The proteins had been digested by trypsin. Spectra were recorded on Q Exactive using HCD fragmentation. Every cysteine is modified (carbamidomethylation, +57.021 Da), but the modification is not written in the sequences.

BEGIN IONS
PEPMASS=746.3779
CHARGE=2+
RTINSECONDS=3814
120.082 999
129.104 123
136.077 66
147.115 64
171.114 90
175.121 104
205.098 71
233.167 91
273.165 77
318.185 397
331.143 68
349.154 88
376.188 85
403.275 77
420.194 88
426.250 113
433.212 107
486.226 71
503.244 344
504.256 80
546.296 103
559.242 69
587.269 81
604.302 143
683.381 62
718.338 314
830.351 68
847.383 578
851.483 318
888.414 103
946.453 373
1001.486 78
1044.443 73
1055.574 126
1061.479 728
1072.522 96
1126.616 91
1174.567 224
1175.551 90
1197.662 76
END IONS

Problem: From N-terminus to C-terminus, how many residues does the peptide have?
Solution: Its length is 13 residues.

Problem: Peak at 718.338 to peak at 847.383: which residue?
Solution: The peaks are 129.045 apart, matching glutamate (E) with residue mass 129.043.

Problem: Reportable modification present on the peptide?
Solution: No reportable modification.

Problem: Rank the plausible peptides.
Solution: LGFLDVENTPCAR (0.99)

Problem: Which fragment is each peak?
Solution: 120.082 -> imm F | 1061.479 -> y9 | 847.383 -> y7 | 318.185 -> b3 | 946.453 -> y8 | 503.244 -> y4 | 718.338 -> y6 | 1174.567 -> y10 | 433.212 -> GFLD internal | 175.121 -> y1 | 546.296 -> b5 | 171.114 -> b2 | 587.269 -> y5-NH3 | 205.098 -> GF internal | 830.351 -> y7-NH3

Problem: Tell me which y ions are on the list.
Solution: y1, y4, y6, y7, y8, y9 and y10.

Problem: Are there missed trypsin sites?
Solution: There are none.

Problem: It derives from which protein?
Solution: Cytochrome c oxidase assembly protein COX20, mitochondrial (COX20, Q5RI15), residues 19 to 31.